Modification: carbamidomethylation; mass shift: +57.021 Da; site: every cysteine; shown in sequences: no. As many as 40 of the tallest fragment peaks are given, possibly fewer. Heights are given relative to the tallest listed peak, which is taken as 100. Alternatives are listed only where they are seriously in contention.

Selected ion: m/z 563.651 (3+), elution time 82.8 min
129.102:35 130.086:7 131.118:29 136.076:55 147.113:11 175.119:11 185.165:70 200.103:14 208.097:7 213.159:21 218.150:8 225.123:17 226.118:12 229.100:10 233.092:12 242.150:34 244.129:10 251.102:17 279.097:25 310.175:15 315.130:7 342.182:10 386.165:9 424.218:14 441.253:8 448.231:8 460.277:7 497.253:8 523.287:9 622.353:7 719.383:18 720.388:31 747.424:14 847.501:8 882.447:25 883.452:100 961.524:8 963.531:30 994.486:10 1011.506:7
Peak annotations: {"y1 +K": 147.113, "y2 +Y": 310.175, "y3 +N": 424.218, "y4 +V": 523.287, "y5 +V": 622.353, "y8 +PMI": 963.531, "b2 +VI": 213.159, "y1-H2O": 129.102, "y1-NH3": 130.086, "a2": 185.165, "internal AGA": 200.103, "internal IAG": 242.150, "internal GAAD": 315.130, "internal PMI": 342.182, "internal PMIV": 441.253, "immonium Y": 136.076}
Proposed sequence: VIAGAADKPMIVVNYK, probability 0.90
Mods: none
Molecular formula: C77H129N19O21S
Intensity explained: 46%
Bonds covered: 7 of 15
From protein: Uncharacterized protein (LOC100777767, A0A0R4J626)
Taxon: Glycine max
Measured neutral mass: 1687.931 Da
Order not fixed by the main ion series: V1-I2, A3-K8, P9-I11

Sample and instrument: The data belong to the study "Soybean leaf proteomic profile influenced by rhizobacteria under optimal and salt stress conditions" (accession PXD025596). In terms of species, the sample is from Glycine max. Leaf protein extracted with a plant total protein kit after methanol/acetone washes, tryptic digestion, shotgun LC-MS/MS on Orbitrap, Mascot search against soybean RefSeq. Conditions of this sample: material: leaf; setting: growth chamber, vermiculite; time: 28 days after planting. Protease: trypsin. Spectra were acquired on Q Exactive HF.